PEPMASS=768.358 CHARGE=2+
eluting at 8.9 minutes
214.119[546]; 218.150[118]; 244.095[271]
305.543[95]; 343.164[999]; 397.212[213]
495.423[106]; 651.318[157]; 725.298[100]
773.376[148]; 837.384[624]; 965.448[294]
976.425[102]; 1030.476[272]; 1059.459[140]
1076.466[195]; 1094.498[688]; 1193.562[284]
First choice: VNEVEQGEM[Oxidation]SAQAK
Confidence: very high
Chemical formula: C61H102N18O26S | Explained intensity: 78% | Bonds covered: 7 of 13 | Species: Acididesulfobacillus acetoxydans | Neutral mass: 1534.701 Da | Order taken from the database: V1-N2, G7-E8, M9-Q12, A13-K14
Explained peaks: 214.119 -> b2, 218.150 -> y2, 244.095 -> internal NE, 343.164 -> b3, 651.318 -> y6, 837.384 -> y8, 965.448 -> y9, 1076.466 -> y10-H2O, 1094.498 -> y10, 1193.562 -> y11

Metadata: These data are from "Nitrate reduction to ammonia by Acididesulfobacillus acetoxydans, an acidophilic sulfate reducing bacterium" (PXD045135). The biological source of the sample is Acididesulfobacillus acetoxydans. The sample: strain: DSM 29876; material: cells; medium: anoxic basal medium with glycerol and yeast extract; time: mid-exponential phase; treatment: nitrate as electron acceptor (20 mM nitrate). Cleavage enzyme: trypsin. Measured on Orbitrap Exploris 480 (HCD).